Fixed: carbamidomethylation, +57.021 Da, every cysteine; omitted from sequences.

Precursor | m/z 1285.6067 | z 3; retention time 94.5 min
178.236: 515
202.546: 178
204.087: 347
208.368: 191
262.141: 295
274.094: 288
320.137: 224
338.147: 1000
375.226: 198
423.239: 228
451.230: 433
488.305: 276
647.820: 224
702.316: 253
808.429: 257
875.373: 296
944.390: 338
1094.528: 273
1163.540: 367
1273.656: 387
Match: AEHICTYSLS(ph)PSELPVASVEKDSPESPFEVIIDK as its M+1 isotope
Probability correct: 25%
Next best: AEHICTYSLSPSELPVASVEKDS(ph)PESPFEVIIDK as its M+1 isotope (15%); AEHICTYS(ph)LSPSELPVASVEKDSPESPFEVIIDK as its M+1 isotope (10%); AEHICTYSLSPS(ph)ELPVASVEKDSPESPFEVIIDK as its M+1 isotope (5%); something unlisted (45%)
Measured neutral mass: 3853.798 Da (M+1 peak)
Labelled peaks for the first candidate:
262.141	y2
320.137	b3-H2O
338.147	b3
375.226	y3
423.239	y7-H2O^2
451.230	b4
488.305	y4
875.373	b7
944.390	b8-H2O
1273.656	y11

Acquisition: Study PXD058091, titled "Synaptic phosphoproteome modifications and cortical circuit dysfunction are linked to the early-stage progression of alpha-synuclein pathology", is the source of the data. The biological material was derived from Mus musculus. Sample details: strain: C57; material: sensorimotor cortex homogenate; treatment: monomeric alpha-synuclein (control); time: 3 months post-injection; extract: phosphopeptide enrichment (PolyMAC). Protein cleavage by trypsin. The instrument in this experiment was Orbitrap Fusion Lumos; ions were fragmented by HCD.